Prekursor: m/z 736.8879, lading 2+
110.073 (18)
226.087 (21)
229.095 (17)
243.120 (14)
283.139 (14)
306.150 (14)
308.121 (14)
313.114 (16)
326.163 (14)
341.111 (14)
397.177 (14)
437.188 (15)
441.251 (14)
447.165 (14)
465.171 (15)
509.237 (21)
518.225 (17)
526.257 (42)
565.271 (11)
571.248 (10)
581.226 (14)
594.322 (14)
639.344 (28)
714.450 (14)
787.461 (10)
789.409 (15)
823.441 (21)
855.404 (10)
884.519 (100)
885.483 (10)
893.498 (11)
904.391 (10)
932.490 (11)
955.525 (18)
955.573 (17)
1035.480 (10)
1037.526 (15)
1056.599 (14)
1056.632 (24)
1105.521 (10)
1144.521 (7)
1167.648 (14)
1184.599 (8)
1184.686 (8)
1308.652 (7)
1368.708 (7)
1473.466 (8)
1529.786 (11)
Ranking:
  SSNQTAPSLNNIVK (probable, 90%)
Modified residues: none
Theoretical neutral mass: 1471.7631 Da
Intensity explained: 30%
Neutral mass: 1471.761 Da
Residues whose order the peaks leave open: S1-N3, S8-K14
Fragment annotation: 518.225 b_5; 571.248 b_6-18; 639.344 internal PSLNNI; 787.461 y_7; 884.519 y_8; 955.573 y_9; 1056.599 y_10; 1167.648 y_11-17; 1184.686 y_11; 1308.652 b_13-18; 1368.708 y_13-17

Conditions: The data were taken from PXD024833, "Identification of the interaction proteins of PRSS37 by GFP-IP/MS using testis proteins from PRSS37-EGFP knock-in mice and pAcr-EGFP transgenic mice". Taxonomy: Mus musculus. Testis lysates immunoprecipitated with anti-GFP mAb magnetic beads; SDS elution, TCA precipitation, reduction/alkylation, trypsin digestion; nanoLC C18 90 min gradient on TripleTOF 5600, IDA mode. Recorded for this sample: material: testis; genotype: pAcr-EGFP transgenic; extract: anti-GFP immunoprecipitation. The sample was digested using trypsin. Run on TripleTOF 5600.